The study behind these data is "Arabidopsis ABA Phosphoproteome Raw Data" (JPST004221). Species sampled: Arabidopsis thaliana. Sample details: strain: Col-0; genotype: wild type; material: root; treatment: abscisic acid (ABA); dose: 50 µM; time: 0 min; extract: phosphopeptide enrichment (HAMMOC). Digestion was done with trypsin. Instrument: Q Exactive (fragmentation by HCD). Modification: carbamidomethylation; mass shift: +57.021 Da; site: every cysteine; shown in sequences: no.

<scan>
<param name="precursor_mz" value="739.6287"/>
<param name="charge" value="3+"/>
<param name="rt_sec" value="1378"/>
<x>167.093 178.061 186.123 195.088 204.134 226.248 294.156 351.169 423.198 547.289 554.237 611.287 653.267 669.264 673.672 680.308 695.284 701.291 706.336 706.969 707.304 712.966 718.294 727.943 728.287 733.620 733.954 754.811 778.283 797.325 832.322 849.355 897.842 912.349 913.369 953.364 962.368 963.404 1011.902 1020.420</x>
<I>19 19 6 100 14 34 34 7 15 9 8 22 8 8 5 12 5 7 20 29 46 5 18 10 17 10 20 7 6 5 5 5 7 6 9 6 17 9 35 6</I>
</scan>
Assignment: GHVEMDQDGNNGGKS(+79.97)PYM(+15.99)GK
Confidence: high, 99%
Mods: phosphorylation on S15 and oxidation on M18
Theoretical neutral mass: 2215.8664 Da
Error: -1.0 ppm
Intensity explained: 80%
Precursor neutral mass: 2215.864 Da
Annotated peaks:
204.134,y2
351.169,y3
611.287,y5
778.283,y6
963.404,y8
1020.420,y9
653.267,y12^2
832.322,y15^2
897.842,y16^2
962.368,y17^2
1011.902,y18^2
195.088,b2
294.156,b3
423.198,b4
554.237,b5
669.264,b6
797.325,b7
912.349,b8
186.123,y2-18
547.289,y5-64
680.308,y6-98
913.369,y17-98^2
953.364,y17-18^2
754.811,b15-98^2
167.093,a2
706.969,precursor-98^3
718.294,precursor-64^3
733.620,precursor-18^3
733.954,precursor-17^3
707.304,precursor-98^3 isotope